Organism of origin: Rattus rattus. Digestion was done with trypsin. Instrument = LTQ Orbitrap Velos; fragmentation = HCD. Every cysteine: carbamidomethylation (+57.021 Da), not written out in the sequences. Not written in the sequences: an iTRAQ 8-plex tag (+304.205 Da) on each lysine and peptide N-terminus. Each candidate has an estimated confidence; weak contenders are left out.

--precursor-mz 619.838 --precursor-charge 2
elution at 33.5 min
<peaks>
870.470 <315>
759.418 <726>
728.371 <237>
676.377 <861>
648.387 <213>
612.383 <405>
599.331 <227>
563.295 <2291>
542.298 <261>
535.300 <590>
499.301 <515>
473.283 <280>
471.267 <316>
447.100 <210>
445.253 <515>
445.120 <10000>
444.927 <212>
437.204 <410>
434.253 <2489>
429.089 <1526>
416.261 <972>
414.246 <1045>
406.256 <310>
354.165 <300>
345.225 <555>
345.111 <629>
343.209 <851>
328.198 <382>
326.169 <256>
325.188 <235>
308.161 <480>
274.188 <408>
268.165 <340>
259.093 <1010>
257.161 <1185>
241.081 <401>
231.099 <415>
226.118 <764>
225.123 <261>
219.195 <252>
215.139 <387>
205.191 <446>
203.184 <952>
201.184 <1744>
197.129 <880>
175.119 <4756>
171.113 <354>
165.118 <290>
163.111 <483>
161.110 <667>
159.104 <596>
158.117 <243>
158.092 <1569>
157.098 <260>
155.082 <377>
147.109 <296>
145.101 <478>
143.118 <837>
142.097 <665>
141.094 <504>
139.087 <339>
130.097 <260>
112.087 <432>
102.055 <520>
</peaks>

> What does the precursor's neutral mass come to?
The calculation (m/z − 1.00728) × 2 returns 1237.661 Da.

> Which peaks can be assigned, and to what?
[(175.119, "y_1 +R"), (274.188, "y_2 +V"), (345.225, "y_3 +A"), (416.261, "y_4 +A"), (434.253, "b_1 +E"), (563.295, "b_2 +E"), (676.377, "b_3 +L"), (158.092, "y_1-17"), (257.161, "y_2-17"), (328.198, "y_3-17"), (499.301, "y_5-64"), (612.383, "y_6-64"), (759.418, "b_4-64"), (406.256, "a_1"), (535.300, "a_2"), (648.387, "a_3"), (102.055, "immonium E"), (112.087, "immonium R-17")]

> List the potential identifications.
EELM[Oxidation]AAVR, firm

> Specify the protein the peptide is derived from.
26S proteasome non-ATPase regulatory subunit 6 (Psmd6, Q6PCT9, Rattus norvegicus), residues 39 to 46.

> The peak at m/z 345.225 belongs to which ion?
mz=345.225; ion=y_3; description=the last 3 residues (AVR), charge 1+